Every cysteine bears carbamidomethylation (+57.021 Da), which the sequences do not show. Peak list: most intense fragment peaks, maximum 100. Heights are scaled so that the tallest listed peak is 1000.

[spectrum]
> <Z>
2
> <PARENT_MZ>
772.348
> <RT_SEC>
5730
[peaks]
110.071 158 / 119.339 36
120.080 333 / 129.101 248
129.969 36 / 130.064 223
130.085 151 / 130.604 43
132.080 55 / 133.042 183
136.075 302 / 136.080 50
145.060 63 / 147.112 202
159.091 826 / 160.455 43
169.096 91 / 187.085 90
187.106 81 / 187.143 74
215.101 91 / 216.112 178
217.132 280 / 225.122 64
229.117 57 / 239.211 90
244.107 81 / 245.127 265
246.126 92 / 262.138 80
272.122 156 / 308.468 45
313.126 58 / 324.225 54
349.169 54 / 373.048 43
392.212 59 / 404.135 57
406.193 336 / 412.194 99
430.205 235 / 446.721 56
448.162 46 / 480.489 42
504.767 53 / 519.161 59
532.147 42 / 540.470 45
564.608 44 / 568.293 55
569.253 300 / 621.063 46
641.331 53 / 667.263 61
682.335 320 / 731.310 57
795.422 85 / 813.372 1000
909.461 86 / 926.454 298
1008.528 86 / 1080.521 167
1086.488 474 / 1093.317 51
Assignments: y1 +K = 147.112 | y2 +D = 262.138 | y3 +S = 349.169 | y4 +G = 406.193 | y5 +Y = 569.253 | y7 +PF = 813.372 | y8 +L = 926.454 | y9 +C = 1086.488 | b2 +VD = 215.101 | b3 +G = 272.122 | b6 +WCL = 731.310 | y1-H2O = 129.101 | y1-NH3 = 130.085 | a2 = 187.106 | internal-GS = 145.060 | internal-GW-CO = 216.112 | internal-PF-CO = 217.132 | internal-GW = 244.107 | internal-PF = 245.127 | internal-GWC = 404.135 | internal-DGWC = 519.161 | internal-PFYGSD = 667.263 | imm F = 120.080 | imm C(cam) = 133.042 | imm Y = 136.075 | imm W = 159.091
Proposed peptides:
#1 VDGWCLPFYGSDK	0.99
PTMs: only the fixed ones
Chemical formula: C71H98N16O21S
Calculated mass: 1542.6813 Da
Intensity explained: 67%
Bond coverage: 10 of 12
Observed mass: 1542.681 Da
Order taken from the database: V1-D2, P7-F8

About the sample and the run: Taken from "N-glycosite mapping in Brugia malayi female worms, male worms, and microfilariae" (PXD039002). The sample was prepared from Brugia malayi. The enzyme used for digestion was trypsin. Precursors were fragmented using HCD; instrument: Q Exactive.